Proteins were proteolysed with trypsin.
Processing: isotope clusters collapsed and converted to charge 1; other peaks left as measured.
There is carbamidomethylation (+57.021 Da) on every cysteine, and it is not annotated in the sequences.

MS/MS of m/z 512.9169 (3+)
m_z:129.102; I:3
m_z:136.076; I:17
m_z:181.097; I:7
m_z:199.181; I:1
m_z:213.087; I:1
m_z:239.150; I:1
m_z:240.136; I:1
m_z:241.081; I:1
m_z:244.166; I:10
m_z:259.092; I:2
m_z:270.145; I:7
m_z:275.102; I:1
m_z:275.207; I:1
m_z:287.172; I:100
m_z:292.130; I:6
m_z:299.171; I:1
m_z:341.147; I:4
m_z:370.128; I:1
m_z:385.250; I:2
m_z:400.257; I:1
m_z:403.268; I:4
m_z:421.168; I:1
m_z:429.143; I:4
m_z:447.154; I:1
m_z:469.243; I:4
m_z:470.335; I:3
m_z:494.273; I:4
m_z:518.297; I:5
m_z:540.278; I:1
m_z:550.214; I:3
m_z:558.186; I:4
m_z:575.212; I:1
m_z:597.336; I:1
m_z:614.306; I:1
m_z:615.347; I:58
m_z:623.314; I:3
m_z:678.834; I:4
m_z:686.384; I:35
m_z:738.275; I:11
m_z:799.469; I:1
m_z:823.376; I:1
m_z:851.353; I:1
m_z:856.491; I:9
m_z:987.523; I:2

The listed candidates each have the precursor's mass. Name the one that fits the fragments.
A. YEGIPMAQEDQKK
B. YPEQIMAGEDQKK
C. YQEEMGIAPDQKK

Which one? C, YQEEMGIAPDQKK. Per candidate, the matched b and y ions number 3 for A, 3 for B and 15 for C.

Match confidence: almost certain, 99%
Assignments: 615.35 (y5); 686.38 (y6); 136.08 (imm Y); 738.28 (b6); 856.49 (y8); 292.13 (b2); 518.30 (y4); 403.27 (y3); 678.83 (y12-NH3++); 341.15 (internal PDQ); 469.24 (internal PDQK); 494.27 (y9++); 550.21 (b4); 623.31 (y11++); 129.10 (y1-H2O); 259.09 (internal EE); 987.52 (y9); 213.09 (internal PD); 275.10 (b2-NH3); 597.34 (y5-H2O); 447.15 (internal EEMG); 851.35 (b7); 241.08 (internal EE-H2O); 421.17 (b3); 799.47 (y7); 614.31 (y11-H2O++); 299.17 (y5-H2O++); 275.21 (y2)